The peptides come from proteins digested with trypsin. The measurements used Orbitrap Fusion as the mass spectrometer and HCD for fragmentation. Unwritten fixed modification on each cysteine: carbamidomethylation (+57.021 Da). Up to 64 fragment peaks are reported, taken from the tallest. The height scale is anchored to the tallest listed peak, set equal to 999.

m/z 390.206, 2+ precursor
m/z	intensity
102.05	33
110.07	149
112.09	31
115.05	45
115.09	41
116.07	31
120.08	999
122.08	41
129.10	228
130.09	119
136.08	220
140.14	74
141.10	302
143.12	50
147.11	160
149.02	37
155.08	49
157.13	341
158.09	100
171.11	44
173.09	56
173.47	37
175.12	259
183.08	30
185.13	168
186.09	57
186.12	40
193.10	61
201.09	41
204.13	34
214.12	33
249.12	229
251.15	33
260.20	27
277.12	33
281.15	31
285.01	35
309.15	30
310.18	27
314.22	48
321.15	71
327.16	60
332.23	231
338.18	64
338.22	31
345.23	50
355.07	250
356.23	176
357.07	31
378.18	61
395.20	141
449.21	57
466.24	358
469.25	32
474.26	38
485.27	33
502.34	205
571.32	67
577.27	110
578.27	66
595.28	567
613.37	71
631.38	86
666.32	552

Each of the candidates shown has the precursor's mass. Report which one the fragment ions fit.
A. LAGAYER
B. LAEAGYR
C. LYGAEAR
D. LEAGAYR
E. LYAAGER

B

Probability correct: 0.99
Fragment ions: immonium E = 102.05 | immonium R-NH3 = 112.09 | immonium Y = 136.08 | a2 = 157.13 | y1-NH3 = 158.09 | int(AE-CO) = 173.09 | y1 = 175.12 | int(AE-H2O) = 183.08 | b2 = 185.13 | int(AE) = 201.09 | y2-NH3 = 321.15 | y2 = 338.18 | y3-NH3 = 378.18 | y3 = 395.20 | y4 = 466.24 | y5-H2O = 577.27 | y5 = 595.28 | y6 = 666.32